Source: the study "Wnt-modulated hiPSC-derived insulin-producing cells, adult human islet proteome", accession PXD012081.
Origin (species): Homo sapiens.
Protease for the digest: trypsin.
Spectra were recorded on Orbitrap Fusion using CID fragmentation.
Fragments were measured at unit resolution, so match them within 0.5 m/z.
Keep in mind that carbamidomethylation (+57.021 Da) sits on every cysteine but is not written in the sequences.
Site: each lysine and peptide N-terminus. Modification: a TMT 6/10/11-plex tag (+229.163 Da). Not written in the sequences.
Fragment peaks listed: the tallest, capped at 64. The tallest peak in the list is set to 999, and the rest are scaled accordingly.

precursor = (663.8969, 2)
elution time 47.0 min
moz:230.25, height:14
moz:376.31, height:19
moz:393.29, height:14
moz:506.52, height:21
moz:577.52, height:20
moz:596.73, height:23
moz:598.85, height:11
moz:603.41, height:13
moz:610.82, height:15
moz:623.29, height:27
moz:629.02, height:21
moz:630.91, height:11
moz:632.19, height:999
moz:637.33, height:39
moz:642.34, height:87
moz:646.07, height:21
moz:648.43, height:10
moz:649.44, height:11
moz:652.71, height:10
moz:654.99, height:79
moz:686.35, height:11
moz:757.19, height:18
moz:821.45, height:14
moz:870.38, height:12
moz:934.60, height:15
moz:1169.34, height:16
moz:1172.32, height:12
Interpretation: YLAM(+15.99)NLK (0.90)
Calculated monoisotopic mass: 1325.7783 Da; Bond coverage: 5 of 6; Taxon: Homo sapiens; Precursor neutral mass: 1325.779 Da; Residues the ladder does not order: N5-L6
Identified fragments: 654.99 parent-H2O^2 | 506.52 b2 | 577.52 b3 | 376.31 y1 | 393.29 b1 | 603.41 y3